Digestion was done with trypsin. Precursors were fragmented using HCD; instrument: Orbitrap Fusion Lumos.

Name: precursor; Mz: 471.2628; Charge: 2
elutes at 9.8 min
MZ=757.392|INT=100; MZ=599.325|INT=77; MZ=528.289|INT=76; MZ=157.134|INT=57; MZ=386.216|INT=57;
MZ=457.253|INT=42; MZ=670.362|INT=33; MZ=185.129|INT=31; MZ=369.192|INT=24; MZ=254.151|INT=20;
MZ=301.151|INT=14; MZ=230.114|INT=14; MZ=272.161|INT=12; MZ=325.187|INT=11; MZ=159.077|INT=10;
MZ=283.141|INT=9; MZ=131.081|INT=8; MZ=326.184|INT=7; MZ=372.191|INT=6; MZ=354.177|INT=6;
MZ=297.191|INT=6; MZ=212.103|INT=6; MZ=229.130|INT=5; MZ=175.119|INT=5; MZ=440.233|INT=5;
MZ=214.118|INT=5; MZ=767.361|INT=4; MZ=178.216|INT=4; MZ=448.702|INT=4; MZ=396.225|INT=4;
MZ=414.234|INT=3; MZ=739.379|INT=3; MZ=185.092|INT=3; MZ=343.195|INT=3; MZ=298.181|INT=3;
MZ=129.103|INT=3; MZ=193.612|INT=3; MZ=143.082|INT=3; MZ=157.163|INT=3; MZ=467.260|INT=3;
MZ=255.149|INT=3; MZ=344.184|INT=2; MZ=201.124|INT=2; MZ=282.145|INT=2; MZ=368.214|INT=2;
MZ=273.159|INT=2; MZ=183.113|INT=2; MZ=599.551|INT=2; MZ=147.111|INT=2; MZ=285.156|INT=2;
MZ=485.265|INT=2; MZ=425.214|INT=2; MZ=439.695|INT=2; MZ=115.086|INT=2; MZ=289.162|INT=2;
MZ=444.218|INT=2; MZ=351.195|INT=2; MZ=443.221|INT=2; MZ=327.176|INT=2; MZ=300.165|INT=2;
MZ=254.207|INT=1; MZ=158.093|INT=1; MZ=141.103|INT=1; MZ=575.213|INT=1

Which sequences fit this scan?
#1 AAVTAAGGAPR (99%)

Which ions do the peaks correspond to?
599.325 → b8
528.289 → y6
457.253 → y5
670.362 → b9
254.151 → int(AVT-H2O)
301.151 → int(TAAG)
272.161 → int(AVT)
325.187 → b4-H2O
283.141 → int(GGAP)
326.184 → y3-NH3
229.130 → y5 2+
175.119 → y1
440.233 → y5-NH3
396.225 → b5-H2O
414.234 → b5
343.195 → b4
143.082 → b2
467.260 → b6-H2O
255.149 → y2-NH3
485.265 → b6
115.086 → a2
300.165 → y7 2+
158.093 → y1-NH3

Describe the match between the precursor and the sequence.
Theoretical m/z = 471.2618, thus error = +2.1 ppm.

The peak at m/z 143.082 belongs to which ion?
Assignment for m/z 143.082: b2, i.e. the first 2 residues (AA), charge 1+.

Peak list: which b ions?
b2, b4, b5, b6, b8 and b9.

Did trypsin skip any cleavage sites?
Count: 0.